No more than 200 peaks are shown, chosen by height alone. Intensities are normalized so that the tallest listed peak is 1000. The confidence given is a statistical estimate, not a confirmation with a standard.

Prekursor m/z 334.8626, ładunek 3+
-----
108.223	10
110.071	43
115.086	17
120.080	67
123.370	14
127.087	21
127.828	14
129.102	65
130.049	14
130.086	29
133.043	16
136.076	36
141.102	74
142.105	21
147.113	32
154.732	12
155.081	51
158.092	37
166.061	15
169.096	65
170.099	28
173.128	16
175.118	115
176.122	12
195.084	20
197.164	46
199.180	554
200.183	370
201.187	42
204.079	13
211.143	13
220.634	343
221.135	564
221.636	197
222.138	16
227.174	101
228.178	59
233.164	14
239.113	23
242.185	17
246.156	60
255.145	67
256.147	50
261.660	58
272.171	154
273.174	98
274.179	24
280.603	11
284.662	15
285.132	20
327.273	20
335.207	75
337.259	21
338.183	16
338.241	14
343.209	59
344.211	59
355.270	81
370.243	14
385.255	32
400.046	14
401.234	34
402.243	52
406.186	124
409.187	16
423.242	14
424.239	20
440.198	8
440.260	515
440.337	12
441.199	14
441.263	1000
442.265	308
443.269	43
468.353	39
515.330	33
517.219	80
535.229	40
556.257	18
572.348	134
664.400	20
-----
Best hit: KLILEC(cam)AR
ID confidence: 90%
Not ruled out: none
Mods: carbamidomethylation on C6
Chemical formula: C43H79N13O12S
Calculated mass: 1001.5692 Da
Precursor error: -3.2 ppm
Matched intensity: 10%
Bond coverage: 6 of 7
From protein: Transketolase (Tkt, G3GUU5)
Position in protein: 543-550
Species: Cricetulus griseus
Stretches of unproven order: K1-L2
Interpreted peaks:
133.043	Imm-C(cam)
158.092	y1-NH3
175.118	y1
176.122	y1 iso1
195.084	y3-NH3²⁺
242.185	b2
246.156	y2
327.273	a3
337.259	b3-H2O
338.241	b3-NH3
355.270	b3
406.186	y3
468.353	b4
517.219	y4-H2O
535.229	y4

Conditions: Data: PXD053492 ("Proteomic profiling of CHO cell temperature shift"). Species sampled: Cricetulus griseus. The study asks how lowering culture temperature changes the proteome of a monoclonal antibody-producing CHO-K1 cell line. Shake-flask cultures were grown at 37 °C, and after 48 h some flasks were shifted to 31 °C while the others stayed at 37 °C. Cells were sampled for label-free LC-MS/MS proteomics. Experimental condition: strain: CHO-K1 (monoclonal antibody producing); material: cells; medium: SFM-II; treatment: temperature shift to 31 °C. The sample was digested using trypsin. Instrument: Orbitrap Eclipse, HCD.